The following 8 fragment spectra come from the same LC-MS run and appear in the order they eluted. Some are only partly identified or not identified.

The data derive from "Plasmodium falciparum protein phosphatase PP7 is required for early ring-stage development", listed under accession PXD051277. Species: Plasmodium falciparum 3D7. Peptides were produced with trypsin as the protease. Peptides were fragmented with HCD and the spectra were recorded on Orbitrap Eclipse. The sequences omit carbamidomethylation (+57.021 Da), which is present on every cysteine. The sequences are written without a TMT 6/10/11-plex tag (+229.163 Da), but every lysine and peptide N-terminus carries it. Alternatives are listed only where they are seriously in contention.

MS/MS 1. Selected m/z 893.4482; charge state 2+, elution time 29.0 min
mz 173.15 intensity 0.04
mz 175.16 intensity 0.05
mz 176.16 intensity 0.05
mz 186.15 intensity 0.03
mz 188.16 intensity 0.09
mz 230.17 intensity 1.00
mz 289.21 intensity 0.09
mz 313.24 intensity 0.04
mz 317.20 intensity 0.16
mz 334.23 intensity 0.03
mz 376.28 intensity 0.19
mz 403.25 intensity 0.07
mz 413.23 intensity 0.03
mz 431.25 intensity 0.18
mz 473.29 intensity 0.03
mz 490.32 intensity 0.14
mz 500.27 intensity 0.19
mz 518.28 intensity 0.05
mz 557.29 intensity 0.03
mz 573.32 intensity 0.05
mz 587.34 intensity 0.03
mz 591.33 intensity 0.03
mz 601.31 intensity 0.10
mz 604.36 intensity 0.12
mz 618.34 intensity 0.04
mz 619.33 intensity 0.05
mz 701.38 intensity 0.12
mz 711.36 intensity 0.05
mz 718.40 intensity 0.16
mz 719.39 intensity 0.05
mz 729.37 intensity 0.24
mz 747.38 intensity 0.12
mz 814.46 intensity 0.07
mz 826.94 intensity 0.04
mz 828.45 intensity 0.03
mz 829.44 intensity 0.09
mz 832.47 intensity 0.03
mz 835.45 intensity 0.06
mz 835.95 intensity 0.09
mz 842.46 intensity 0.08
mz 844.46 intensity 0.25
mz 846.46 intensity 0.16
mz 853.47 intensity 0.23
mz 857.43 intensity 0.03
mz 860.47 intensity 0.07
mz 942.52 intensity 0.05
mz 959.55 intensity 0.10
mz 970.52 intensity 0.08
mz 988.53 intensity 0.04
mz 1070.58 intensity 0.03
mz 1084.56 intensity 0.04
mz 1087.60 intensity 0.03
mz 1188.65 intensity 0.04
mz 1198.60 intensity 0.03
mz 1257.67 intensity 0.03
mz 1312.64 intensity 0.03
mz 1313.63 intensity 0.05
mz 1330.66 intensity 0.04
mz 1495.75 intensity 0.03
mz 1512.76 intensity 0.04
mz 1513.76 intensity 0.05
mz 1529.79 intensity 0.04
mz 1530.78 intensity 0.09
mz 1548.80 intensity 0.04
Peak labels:
- y1 +K, 376.28
- y2 +N, 490.32
- y3 +N, 604.36
- y4 +N, 718.40
- y5 +Q, 846.46
- y6 +I, 959.55
- y7 +Q, 1087.60
- y8 +T, 1188.65
- b1 +S, 317.20
- b2 +N, 431.25
- y2-NH3, 473.29
- y3-NH3, 587.34
- y4-NH3, 701.38
- y5-NH3, 829.44
- y6-NH3, 942.52
- y7-NH3, 1070.58
- y9-H3PO4, 1257.67
- b2-H2O, 413.23
- b3-H3PO4, 500.27
- b4-H3PO4, 601.31
- b5-H3PO4, 729.37
- b6-H3PO4, 842.46
- b7-H3PO4, 970.52
- b8-H3PO4, 1084.56
- b9-H3PO4, 1198.60
- b10-H3PO4, 1312.64
- a1, 289.21
- a2, 403.25
- parent-H3PO4²⁺, 844.46
- intact tag, 230.17
Peptide: SNS(+79.97)TQIQNNNK
ID confidence: favoured, 75%
Other candidates: SNST(+79.97)QIQNNNK (outside chance, 25%)
Protein's organism: Plasmodium falciparum
Observed mass: 1784.882 Da

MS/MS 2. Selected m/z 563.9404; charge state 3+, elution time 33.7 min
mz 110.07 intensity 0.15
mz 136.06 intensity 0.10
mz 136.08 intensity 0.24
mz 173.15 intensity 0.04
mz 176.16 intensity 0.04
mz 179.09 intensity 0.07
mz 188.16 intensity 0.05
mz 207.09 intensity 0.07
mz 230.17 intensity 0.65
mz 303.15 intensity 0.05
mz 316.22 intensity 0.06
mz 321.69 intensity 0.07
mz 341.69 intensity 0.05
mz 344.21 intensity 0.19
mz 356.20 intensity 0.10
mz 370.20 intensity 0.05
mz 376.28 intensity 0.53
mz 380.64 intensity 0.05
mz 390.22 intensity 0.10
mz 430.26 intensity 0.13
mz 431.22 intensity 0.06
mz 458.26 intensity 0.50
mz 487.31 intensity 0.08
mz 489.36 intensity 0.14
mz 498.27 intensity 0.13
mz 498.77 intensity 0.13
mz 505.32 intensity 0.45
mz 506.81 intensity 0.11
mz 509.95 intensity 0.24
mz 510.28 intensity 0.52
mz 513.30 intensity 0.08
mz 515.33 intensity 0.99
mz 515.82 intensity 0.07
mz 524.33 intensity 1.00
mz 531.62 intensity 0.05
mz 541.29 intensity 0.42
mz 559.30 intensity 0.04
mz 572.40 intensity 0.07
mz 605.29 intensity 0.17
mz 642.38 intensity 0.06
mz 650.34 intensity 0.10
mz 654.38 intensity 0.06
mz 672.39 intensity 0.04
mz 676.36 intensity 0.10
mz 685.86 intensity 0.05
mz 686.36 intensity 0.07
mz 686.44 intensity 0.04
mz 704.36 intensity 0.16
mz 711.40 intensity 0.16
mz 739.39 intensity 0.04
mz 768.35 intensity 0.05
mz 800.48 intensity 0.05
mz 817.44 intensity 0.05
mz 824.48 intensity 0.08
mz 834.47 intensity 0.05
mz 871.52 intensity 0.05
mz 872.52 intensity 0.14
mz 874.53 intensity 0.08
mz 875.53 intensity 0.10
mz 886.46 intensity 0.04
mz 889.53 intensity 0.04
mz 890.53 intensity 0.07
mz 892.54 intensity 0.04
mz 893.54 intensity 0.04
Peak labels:
- y1 +K, 376.28
- y2 +E, 505.32
- y3 +H, 642.38
- y3²⁺, 321.69
- b1 +N, 344.21
- b2 +N, 458.26
- b3 +M(+15.99), 605.29
- b4 +Y, 768.35
- y2-H2O, 487.31
- y4-H3PO4, 711.40
- y4-H3PO4²⁺, 356.20
- y5-H3PO4, 824.48
- b3-CH4SO, 541.29
- b4-CH4SO, 704.36
- b5-CH4SO, 817.44
- a1, 316.22
- a2, 430.26
- H immonium, 110.07
- Y immonium, 136.08
- intact tag, 230.17
Peptide: NNM(+15.99)YIS(+79.97)HEK
ID confidence: secure, 99%
Other candidates: none found
Precursor error: -0.3 ppm
Intensity explained: 44%
Protein's organism: Plasmodium falciparum
Observed mass: 1688.799 Da

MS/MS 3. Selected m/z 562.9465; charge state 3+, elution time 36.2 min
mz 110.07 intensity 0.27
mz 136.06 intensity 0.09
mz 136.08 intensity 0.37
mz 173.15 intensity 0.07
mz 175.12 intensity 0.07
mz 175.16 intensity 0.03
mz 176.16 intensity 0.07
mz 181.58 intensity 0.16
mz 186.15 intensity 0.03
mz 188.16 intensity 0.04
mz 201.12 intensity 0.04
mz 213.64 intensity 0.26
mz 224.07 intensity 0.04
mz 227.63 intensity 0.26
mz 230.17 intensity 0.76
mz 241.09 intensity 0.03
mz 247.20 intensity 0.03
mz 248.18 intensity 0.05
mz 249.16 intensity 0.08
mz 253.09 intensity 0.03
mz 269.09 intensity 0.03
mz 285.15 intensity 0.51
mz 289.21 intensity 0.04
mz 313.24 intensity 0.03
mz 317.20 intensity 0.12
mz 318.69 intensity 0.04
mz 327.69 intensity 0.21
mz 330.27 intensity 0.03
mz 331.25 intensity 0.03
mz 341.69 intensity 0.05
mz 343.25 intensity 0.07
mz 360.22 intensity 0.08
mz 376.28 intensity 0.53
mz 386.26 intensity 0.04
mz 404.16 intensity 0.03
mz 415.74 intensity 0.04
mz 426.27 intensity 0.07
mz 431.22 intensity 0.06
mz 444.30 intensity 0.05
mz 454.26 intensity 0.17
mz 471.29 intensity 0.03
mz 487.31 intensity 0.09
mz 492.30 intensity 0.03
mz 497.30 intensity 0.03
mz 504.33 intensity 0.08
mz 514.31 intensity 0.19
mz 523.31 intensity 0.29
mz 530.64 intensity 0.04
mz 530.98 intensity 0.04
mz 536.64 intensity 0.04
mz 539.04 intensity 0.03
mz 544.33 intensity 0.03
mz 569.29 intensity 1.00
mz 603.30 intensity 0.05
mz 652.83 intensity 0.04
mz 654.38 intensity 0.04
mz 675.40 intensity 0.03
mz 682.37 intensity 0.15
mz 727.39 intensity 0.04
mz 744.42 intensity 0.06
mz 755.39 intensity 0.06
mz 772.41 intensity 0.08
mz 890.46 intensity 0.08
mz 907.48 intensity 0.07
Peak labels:
- y1 +K, 376.28
- y2 +Q, 504.33
- y4 +NG, 675.40
- b1 +S, 317.20
- b2 +H, 454.26
- b2²⁺, 227.63
- b3 +D, 569.29
- b3²⁺, 285.15
- b4 +I, 682.37
- b4²⁺, 341.69
- y2-NH3, 487.31
- y3-NH3, 544.33
- y5-H3PO4, 744.42
- y6-H3PO4, 907.48
- a1, 289.21
- a2, 426.27
- a4, 654.38
- int. HD, 253.09
- H immonium, 110.07
- Y immonium, 136.08
- intact tag, 230.17
Peptide: SHDIYS(+79.97)NGQK
ID confidence: secure, 98%
Other candidates: none found
Precursor error: -0.2 ppm
Intensity explained: 62%
Protein's organism: Plasmodium falciparum
Observed mass: 1685.818 Da

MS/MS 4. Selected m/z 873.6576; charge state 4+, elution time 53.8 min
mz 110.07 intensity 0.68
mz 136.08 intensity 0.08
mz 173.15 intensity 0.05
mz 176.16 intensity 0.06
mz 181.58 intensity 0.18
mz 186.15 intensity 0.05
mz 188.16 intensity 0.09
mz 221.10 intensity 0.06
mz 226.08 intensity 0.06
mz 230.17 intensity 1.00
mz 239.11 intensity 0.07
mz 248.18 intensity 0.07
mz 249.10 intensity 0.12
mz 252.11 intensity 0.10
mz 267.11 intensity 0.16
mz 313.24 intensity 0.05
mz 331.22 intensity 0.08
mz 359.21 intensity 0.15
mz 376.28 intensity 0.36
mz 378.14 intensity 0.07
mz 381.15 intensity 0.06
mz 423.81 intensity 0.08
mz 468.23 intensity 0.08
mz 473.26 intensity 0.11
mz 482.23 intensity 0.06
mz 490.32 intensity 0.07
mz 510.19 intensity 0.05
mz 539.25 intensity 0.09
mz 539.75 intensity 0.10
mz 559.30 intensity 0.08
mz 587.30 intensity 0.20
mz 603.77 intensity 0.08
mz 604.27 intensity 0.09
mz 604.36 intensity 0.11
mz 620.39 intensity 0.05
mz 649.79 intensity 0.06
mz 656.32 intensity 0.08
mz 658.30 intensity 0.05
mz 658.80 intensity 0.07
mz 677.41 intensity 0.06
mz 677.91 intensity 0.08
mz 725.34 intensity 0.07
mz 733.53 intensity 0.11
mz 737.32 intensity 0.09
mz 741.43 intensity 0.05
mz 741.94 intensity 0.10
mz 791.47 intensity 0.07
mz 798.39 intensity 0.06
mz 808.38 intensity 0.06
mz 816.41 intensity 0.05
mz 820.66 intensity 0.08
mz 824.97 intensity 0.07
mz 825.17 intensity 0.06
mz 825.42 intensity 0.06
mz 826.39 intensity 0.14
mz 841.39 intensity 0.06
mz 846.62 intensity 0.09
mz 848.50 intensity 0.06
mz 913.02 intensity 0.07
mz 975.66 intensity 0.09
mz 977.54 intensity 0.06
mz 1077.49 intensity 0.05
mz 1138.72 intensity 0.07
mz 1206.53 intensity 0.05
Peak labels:
- y1 +K, 376.28
- y2 +K, 733.53
- y3 +L, 846.62
- y3²⁺, 423.81
- y4 +E, 975.66
- y5 +Y, 1138.72
- y6²⁺ +T, 620.39
- y7²⁺ +N, 677.41
- y8²⁺ +Q, 741.43
- b1 +E, 359.21
- b2 +N, 473.26
- b3 +N, 587.30
- b4-H3PO4, 656.32
- a1, 331.22
- a3, 559.30
- int. HNE, 381.15
- int. NEHE, 510.19
- H immonium, 110.07
- Y immonium, 136.08
- intact tag, 230.17
- y7²⁺ iso1, 677.91
Peptide: ENNS(+79.97)S(+79.97)THNEHEENVQNTYELKK
ID confidence: uncertain, 50%
Other candidates: ENNS(+79.97)ST(+79.97)HNEHEENVQNTYELKK (outside chance, 30%); ENNSS(+79.97)T(+79.97)HNEHEENVQNTYELKK (outside chance, 20%)
Protein's organism: Plasmodium falciparum
Observed mass: 3490.601 Da

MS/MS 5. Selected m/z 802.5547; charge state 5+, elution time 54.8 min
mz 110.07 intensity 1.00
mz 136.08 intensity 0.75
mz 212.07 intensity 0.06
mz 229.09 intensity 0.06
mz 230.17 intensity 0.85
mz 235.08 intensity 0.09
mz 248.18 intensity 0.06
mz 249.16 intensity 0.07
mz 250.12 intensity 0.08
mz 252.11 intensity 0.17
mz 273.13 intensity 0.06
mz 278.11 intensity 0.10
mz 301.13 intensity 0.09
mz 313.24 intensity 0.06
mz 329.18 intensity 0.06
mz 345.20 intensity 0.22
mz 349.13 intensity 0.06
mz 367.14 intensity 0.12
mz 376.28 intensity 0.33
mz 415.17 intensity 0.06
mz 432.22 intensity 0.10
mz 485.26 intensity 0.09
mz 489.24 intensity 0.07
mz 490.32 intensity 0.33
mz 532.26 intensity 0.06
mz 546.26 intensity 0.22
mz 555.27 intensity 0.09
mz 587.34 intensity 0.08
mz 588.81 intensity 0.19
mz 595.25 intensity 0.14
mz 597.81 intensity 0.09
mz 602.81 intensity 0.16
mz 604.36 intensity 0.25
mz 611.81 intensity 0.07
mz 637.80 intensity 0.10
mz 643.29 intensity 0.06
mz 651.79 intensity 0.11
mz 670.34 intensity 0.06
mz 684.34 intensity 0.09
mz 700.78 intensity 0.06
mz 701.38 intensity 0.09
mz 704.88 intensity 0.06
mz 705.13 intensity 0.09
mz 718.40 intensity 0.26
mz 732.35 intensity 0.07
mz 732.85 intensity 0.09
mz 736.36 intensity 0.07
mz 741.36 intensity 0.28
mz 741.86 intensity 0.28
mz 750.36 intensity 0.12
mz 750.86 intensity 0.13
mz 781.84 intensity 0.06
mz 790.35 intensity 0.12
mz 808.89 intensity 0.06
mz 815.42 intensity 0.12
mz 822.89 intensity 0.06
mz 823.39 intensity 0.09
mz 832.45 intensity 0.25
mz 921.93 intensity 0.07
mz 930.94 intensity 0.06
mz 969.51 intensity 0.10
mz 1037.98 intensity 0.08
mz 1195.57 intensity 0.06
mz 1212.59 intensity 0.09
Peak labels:
- y1 +K, 376.28
- y2 +N, 490.32
- y3 +N, 604.36
- y4 +N, 718.40
- y5 +N, 832.45
- y6 +H, 969.51
- y6²⁺, 485.26
- y8 +NE, 1212.59
- b1 +D, 345.20
- b9²⁺, 700.78
- y3-NH3, 587.34
- y4-NH3, 701.38
- y5-NH3, 815.42
- y8-NH3, 1195.57
- y10-NH3²⁺, 736.36
- b4-H3PO4²⁺, 329.18
- b8-H3PO4²⁺, 595.25
- b9-H3PO4²⁺, 651.79
- b11-H3PO4²⁺, 790.35
- int. NN, 229.09
- int. YN-CO, 250.12
- int. NH, 252.11
- int. HY-CO, 273.13
- int. YN, 278.11
- int. HY, 301.13
- int. DNH, 367.14
- int. NHY, 415.17
- H immonium, 110.07
- Y immonium, 136.08
- intact tag, 230.17
Peptide: DSS(+79.97)RHS(+79.97)NNIYNYQSVDNHYINEHNNNNK
ID confidence: uncertain, 50%
Other candidates: DS(+79.97)SRHS(+79.97)NNIYNYQSVDNHYINEHNNNNK (outside chance, 25%)
Observed mass: 4007.737 Da

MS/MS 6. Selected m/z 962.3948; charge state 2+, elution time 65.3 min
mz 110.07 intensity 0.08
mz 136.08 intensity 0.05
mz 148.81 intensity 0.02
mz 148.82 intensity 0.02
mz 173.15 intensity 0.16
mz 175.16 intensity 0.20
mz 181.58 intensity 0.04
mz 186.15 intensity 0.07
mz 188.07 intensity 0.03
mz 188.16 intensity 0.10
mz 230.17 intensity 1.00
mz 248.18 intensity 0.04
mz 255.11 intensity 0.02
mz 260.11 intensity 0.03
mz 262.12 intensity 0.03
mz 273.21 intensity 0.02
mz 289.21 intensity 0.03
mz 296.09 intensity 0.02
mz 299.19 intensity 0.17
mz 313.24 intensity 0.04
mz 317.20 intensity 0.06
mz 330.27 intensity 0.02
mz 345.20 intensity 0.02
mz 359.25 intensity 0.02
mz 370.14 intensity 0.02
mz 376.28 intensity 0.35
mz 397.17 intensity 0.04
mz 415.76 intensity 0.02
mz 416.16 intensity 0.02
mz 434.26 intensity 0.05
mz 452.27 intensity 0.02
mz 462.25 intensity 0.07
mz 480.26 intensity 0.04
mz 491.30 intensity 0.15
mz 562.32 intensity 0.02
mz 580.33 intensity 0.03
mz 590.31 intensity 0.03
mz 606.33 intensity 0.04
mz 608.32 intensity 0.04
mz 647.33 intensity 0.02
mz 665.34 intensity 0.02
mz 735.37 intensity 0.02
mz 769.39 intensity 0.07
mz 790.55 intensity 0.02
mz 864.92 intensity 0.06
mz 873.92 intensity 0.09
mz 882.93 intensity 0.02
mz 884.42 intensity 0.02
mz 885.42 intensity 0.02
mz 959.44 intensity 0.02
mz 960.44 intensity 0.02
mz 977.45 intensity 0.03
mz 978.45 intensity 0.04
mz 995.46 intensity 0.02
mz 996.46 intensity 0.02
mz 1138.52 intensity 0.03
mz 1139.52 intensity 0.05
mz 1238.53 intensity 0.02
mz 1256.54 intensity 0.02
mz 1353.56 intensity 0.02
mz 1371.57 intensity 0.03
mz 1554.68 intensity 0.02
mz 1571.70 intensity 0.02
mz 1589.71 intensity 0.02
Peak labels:
- y1 +K, 376.28
- y2 +D, 491.30
- y3 +D, 606.33
- y4 +Y, 769.39
- y5 +D, 884.42
- b1 +S(+79.97), 397.17
- y1-NH3, 359.25
- y6-NH3, 995.46
- y8-H3PO4, 1138.52
- b2-H3PO4, 462.25
- b3-H3PO4, 590.31
- b4-H3PO4, 647.33
- Y immonium, 136.08
- intact tag, 230.17
- y5 iso1, 885.42
- y6-NH3 iso1, 996.46
Peptide: S(+79.97)YQGS(+79.97)QDYDDK
ID confidence: probable, 95%
Other candidates: none found
Precursor error: +0.4 ppm
Intensity explained: 50%
Protein's organism: Plasmodium falciparum
Observed mass: 1922.775 Da

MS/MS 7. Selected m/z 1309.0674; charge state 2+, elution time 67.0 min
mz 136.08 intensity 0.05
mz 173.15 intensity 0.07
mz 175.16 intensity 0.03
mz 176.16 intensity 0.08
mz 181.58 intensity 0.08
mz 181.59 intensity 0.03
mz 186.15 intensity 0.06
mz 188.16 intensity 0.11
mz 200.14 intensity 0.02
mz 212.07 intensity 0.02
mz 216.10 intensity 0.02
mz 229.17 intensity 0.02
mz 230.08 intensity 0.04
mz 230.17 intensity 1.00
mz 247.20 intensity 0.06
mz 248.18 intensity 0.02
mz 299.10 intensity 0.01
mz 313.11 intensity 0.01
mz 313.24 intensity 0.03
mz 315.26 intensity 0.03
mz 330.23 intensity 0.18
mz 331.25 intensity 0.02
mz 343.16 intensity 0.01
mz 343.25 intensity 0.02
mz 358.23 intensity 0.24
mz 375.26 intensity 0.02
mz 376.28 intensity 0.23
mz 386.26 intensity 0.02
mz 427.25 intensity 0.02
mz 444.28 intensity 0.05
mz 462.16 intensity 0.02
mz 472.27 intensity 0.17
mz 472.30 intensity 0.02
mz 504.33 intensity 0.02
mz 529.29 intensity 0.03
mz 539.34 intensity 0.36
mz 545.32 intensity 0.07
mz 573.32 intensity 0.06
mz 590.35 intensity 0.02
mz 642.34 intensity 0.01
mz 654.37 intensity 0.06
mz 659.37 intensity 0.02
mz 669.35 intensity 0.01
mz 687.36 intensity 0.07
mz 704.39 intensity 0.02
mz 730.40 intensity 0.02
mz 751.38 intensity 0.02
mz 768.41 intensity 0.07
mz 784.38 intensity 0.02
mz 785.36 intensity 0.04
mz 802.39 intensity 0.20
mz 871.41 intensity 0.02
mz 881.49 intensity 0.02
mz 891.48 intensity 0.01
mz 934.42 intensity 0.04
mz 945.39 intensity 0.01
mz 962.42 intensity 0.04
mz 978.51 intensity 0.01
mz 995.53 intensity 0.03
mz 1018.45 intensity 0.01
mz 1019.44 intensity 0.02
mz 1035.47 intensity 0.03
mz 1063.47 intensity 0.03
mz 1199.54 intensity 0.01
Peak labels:
- y1 +K, 376.28
- y2 +Y, 539.34
- y3 +D, 654.37
- y4 +N, 768.41
- y5 +I, 881.49
- y6 +N, 995.53
- b1 +Q, 358.23
- b2 +N, 472.27
- b3 +T, 573.32
- b4 +N, 687.36
- b5 +D, 802.39
- b6 +C, 962.42
- b7 +T, 1063.47
- y4-NH3, 751.38
- y6-NH3, 978.51
- b4-H2O, 669.35
- b5-H2O, 784.38
- b5-NH3, 785.36
- b6-NH3, 945.39
- a1, 330.23
- a2, 444.28
- a3, 545.32
- a4, 659.37
- a6, 934.42
- a7, 1035.47
- int. NT, 216.10
- int. ND, 230.08
- int. DNI, 343.16
- Y immonium, 136.08
- intact tag, 230.17
Peptide: QNTNDCTY(+79.97)SNDNINDYK
ID confidence: uncertain, 50%
Other candidates: QNTNDCTYS(+79.97)NDNINDYK (uncertain, 45%)
Protein's organism: Plasmodium falciparum
Observed mass: 2616.120 Da

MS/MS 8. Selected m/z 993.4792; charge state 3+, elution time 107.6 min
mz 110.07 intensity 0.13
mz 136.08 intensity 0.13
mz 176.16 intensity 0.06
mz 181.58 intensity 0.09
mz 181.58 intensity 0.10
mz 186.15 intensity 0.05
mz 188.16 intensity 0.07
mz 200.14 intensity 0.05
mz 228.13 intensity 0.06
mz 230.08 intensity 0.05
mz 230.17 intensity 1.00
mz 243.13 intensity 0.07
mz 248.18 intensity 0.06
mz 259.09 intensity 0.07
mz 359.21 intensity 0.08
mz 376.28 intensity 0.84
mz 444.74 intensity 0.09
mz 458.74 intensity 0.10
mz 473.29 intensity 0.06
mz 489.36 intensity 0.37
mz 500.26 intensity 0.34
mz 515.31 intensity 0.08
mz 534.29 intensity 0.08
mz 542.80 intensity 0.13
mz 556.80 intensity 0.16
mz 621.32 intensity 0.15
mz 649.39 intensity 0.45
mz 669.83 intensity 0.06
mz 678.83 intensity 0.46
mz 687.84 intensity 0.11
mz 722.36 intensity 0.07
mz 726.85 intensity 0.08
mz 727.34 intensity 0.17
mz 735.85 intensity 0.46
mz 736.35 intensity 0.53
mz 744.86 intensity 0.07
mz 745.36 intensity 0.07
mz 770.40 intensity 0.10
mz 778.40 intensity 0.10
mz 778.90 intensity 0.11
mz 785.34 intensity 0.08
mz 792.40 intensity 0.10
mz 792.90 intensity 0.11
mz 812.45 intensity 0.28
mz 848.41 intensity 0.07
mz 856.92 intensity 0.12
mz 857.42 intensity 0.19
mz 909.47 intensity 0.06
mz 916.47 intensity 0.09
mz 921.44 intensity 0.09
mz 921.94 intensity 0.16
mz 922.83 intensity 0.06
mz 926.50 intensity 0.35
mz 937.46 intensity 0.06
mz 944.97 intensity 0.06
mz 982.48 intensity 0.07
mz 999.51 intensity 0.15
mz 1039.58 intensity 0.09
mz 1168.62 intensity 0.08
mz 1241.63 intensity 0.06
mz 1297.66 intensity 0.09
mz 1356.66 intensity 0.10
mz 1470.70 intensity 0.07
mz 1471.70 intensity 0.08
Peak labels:
- y1 +K, 376.28
- y2 +I, 489.36
- y3 +C, 649.39
- y4 +Y, 812.45
- y5 +N, 926.50
- y6 +I, 1039.58
- y7 +E, 1168.62
- y8 +E, 1297.66
- b1 +E, 359.21
- b2 +R, 515.31
- b6, 916.47
- b6²⁺, 458.74
- y5-NH3, 909.47
- b5-NH3, 770.40
- b7-H3PO4, 999.51
- b7-H3PO4²⁺, 500.26
- b8-H3PO4²⁺, 556.80
- b9-H3PO4, 1241.63
- b9-H3PO4²⁺, 621.32
- b10-H3PO4, 1356.66
- b10-H3PO4²⁺, 678.83
- b11-H3PO4, 1470.70
- b11-H3PO4²⁺, 735.85
- b12-H3PO4²⁺, 792.40
- b13-H3PO4²⁺, 856.92
- b14-H3PO4²⁺, 921.44
- int. NI-CO, 200.14
- int. NI, 228.13
- int. DN, 230.08
- int. LE, 243.13
- int. EE, 259.09
- Y immonium, 136.08
- intact tag, 230.17
- b11-H3PO4²⁺ iso1, 736.35
- b12-H3PO4²⁺ iso1, 792.90
- b13-H3PO4²⁺ iso1, 857.42
- b14-H3PO4²⁺ iso1, 921.94
- b11-H3PO4 iso1, 1471.70
Peptide: ERQSGET(+79.97)LEDNIEEINYCIK
ID confidence: secure, 99%
Other candidates: none found
Precursor error: +0.4 ppm
Intensity explained: 78%
Protein's organism: Plasmodium falciparum
Observed mass: 2977.416 Da